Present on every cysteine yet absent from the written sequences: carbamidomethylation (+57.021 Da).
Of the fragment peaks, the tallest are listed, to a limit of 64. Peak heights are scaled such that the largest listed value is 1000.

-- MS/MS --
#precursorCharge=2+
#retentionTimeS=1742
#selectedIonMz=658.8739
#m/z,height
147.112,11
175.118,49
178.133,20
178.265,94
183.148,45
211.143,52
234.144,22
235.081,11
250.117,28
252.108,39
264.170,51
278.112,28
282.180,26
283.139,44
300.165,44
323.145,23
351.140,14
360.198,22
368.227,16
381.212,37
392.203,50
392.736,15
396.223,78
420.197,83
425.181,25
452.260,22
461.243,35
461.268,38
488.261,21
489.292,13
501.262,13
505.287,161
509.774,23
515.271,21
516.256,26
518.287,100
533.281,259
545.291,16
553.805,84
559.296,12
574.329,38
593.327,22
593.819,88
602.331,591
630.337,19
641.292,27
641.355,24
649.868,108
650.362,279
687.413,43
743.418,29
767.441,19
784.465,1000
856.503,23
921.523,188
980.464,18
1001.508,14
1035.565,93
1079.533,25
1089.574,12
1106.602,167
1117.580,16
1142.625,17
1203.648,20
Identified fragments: 175.12 (y1), 183.15 (a2), 211.14 (b2), 252.11 (internal NH), 264.17 (b3-H2O), 282.18 (b3), 283.14 (internal PAN), 323.15 (internal ANH), 360.20 (y3), 368.23 (a4), 392.74 (y7(2+)), 396.22 (b4), 420.20 (internal PANH), 452.26 (y8-H2O(2+)), 461.24 (y4), 461.27 (y8(2+)), 505.29 (a5), 509.77 (y9-NH3(2+)), 515.27 (b5-H2O), 516.26 (b5-NH3), 518.29 (y9(2+)), 533.28 (b5), 545.29 (y10-NH3(2+)), 553.81 (y10(2+)), 574.33 (y5), 593.33 (y11-H2O(2+)), 593.82 (y11-NH3(2+)), 602.33 (y11(2+)), 630.34 (b6), 649.87 (p-H2O(2+)), 650.36 (p-NH3(2+)), 687.41 (y6), 743.42 (b7), 767.44 (y7-NH3), 784.47 (y7), 856.50 (b8), 921.52 (y8), 1035.57 (y9), 1089.57 (y10-NH3), 1106.60 (y10), 1142.63 (b11), 1203.65 (y11)
Proposed sequence: LPANHPLLTGQR, 0.99
Error: -2.1 ppm; Matched intensity: 88%; Bond coverage: 10 of 11; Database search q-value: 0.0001; Protein match: V-type proton ATPase catalytic subunit A (ATP6V1A, A0A096NZ40); Measured neutral mass: 1315.733 Da; Residues the ladder does not order: G10-Q11

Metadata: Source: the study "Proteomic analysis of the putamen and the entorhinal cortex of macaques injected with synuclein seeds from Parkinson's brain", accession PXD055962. Sample conditions: organism: Papio (baboon). Protease: trypsin. Tandem mass spectra were obtained on Orbitrap Fusion Lumos by means of HCD fragmentation.